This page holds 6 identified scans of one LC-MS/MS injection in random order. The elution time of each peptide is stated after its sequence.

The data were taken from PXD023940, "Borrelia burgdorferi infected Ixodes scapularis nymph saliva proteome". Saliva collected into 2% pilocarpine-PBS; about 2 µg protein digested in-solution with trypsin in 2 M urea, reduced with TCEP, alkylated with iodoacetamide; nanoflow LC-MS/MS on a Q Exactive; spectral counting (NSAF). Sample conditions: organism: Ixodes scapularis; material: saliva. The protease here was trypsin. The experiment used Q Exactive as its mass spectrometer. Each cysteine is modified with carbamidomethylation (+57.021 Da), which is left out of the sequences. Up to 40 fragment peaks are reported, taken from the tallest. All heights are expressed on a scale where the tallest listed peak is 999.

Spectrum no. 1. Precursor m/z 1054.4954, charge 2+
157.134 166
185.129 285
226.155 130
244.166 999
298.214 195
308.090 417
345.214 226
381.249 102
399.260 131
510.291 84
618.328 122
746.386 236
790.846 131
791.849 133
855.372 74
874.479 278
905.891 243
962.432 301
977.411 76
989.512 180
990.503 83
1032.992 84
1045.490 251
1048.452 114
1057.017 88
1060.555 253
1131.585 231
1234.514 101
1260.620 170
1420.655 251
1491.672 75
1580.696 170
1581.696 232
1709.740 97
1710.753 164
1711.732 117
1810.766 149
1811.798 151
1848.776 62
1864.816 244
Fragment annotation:
m/z 244.166: y2
m/z 345.214: y3
m/z 618.328: y5
m/z 746.386: y7
m/z 874.479: y8
m/z 989.512: y9
m/z 1060.555: y10
m/z 1131.585: y11
m/z 1260.620: y12
m/z 1420.655: y13
m/z 1580.696: y14
m/z 790.846: y14(2+)
m/z 1709.740: y15
m/z 855.372: y15(2+)
m/z 1810.766: y16
m/z 905.891: y16(2+)
m/z 962.432: y17(2+)
m/z 185.129: b2
m/z 298.214: b3
m/z 399.260: b4
m/z 977.411: b8
m/z 1048.452: b9
m/z 1234.514: b11
m/z 1864.816: b17
m/z 226.155: y2-H2O
m/z 381.249: b4-H2O
m/z 510.291: b5-H2O
m/z 157.134: a2
m/z 1045.490: prec-H2O(2+)
m/z 1581.696: y14 isotope
m/z 1710.753: y15 isotope
Peptide: AILTECCEAADKGACLTPK
Estimated confidence: 0.99
tR = 58.7 min

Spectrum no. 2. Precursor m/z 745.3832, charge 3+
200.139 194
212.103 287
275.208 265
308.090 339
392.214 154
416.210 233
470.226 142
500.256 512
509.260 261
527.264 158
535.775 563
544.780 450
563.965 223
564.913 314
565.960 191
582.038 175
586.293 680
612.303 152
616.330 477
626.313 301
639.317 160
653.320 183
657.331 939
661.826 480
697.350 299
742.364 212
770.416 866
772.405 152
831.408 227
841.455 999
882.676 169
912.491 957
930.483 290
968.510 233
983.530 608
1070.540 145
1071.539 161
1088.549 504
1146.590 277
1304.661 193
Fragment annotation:
m/z 392.214: y4
m/z 586.293: y6
m/z 657.331: y7
m/z 770.416: y8
m/z 841.455: y9
m/z 912.491: y10
m/z 983.530: y11
m/z 1146.590: y12
m/z 1304.661: y14
m/z 968.510: y20(2+)
m/z 212.103: b2
m/z 831.408: b8
m/z 416.210: b8(2+)
m/z 930.483: b9
m/z 509.260: b10(2+)
m/z 1088.549: b11
m/z 544.780: b11(2+)
m/z 626.313: b12(2+)
m/z 661.826: b13(2+)
m/z 697.350: b14(2+)
m/z 200.139: y2-H2O
m/z 639.317: y7-H2O
m/z 742.364: b7-H2O
m/z 500.256: b10-H2O(2+)
m/z 1070.540: b11-H2O
m/z 535.775: b11-H2O(2+)
m/z 653.320: b13-NH3(2+)
m/z 1071.539: b11-H2O isotope
Peptide: NPSPHNLAVSAYAAALAGHSSAK
Estimated confidence: 0.99
tR = 70.4 min

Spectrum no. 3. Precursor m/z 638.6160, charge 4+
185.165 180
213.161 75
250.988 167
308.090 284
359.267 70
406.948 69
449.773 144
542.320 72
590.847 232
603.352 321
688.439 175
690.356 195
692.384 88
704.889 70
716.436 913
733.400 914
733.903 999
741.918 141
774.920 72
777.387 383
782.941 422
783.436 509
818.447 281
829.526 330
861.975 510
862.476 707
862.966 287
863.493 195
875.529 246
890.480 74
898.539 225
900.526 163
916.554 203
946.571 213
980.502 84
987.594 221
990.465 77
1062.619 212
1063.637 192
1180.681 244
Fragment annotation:
m/z 359.267: y3
m/z 875.529: y8
m/z 946.571: y9
m/z 542.320: y10(2+)
m/z 1180.681: y11
m/z 590.847: y11(2+)
m/z 704.889: y13(2+)
m/z 733.400: y14(2+)
m/z 782.941: y15(2+)
m/z 818.447: y16(2+)
m/z 861.975: y17(2+)
m/z 603.352: b5
m/z 716.436: b6
m/z 829.526: b7
m/z 916.554: b8
m/z 987.594: b9
m/z 898.539: b8-H2O
m/z 449.773: b8-H2O(2+)
m/z 688.439: a6
m/z 185.165: int LV-CO
m/z 213.161: int LV
m/z 733.903: y14(2+) isotope
m/z 783.436: y15(2+) isotope
m/z 862.476: y17(2+) isotope
Peptide: KVFLDLLSAVGNNPHAAFGLQLVK
Estimated confidence: 0.99
tR = 103.6 min

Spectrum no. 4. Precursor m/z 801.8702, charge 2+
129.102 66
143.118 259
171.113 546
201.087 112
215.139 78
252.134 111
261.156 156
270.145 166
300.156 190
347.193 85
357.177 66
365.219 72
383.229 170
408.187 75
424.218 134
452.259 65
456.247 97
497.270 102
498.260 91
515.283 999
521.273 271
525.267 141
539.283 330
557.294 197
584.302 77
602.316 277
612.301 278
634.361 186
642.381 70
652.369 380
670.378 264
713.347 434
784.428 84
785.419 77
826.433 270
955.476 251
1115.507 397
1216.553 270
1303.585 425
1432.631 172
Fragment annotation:
m/z 261.156: y2
m/z 424.218: y3
m/z 525.267: y4
m/z 612.301: y5
m/z 713.347: y6
m/z 826.433: y7
m/z 955.476: y8
m/z 1115.507: y9
m/z 1216.553: y10
m/z 1303.585: y11
m/z 1432.631: y12
m/z 171.113: b2
m/z 300.156: b3
m/z 129.102: y1-H2O
m/z 143.118: a2
m/z 201.087: int AE
m/z 215.139: int LT
Peptide: VAESTCELTSTYNK
Estimated confidence: 0.99
tR = 50.5 min

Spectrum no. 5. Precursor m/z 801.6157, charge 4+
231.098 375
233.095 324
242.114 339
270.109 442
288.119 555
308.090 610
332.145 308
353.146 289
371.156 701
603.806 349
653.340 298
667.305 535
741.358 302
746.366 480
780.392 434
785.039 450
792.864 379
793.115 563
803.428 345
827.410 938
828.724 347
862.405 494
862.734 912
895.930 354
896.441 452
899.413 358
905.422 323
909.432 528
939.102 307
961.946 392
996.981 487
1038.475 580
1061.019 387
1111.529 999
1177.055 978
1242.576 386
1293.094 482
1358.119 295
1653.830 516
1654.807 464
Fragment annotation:
m/z 667.305: y5
m/z 780.392: y6
m/z 909.432: y7
m/z 1038.475: y8
m/z 1653.830: y13
m/z 827.410: y13(2+)
m/z 895.930: y14(2+)
m/z 996.981: y16(2+)
m/z 1061.019: y17(2+)
m/z 1111.529: y18(2+)
m/z 741.358: y18(3+)
m/z 1177.055: y19(2+)
m/z 785.039: y19(3+)
m/z 1242.576: y20(2+)
m/z 828.724: y20(3+)
m/z 1293.094: y21(2+)
m/z 862.405: y21(3+)
m/z 905.422: y22(3+)
m/z 939.102: y23(3+)
m/z 288.119: b3
m/z 270.109: b3-H2O
m/z 371.156: b4-H2O
m/z 231.098: int TE
m/z 233.095: int TM
m/z 332.145: int TTE
m/z 862.734: y21(3+) isotope
Peptide: DATTTETMMTQAMHPLYNKEELTEFDR
Estimated confidence: 0.99
tR = 87.7 min

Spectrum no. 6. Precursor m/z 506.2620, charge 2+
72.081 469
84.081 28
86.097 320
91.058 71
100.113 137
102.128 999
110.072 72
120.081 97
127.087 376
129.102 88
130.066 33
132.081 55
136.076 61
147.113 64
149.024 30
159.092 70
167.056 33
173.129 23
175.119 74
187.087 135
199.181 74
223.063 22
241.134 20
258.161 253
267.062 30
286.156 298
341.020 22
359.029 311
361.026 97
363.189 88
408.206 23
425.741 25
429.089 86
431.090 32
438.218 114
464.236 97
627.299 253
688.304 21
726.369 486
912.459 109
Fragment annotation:
m/z 147.113: y1
m/z 363.189: y3
m/z 464.236: y4
m/z 627.299: y5
m/z 726.369: y6
m/z 286.156: b2
m/z 129.102: y1-H2O
m/z 258.161: a2
m/z 72.081: Imm-V
m/z 84.081: Imm-K-NH3
m/z 136.076: Imm-Y
m/z 159.092: Imm-W
Peptide: VWVYTSEK
Estimated confidence: 0.99
tR = 56.6 min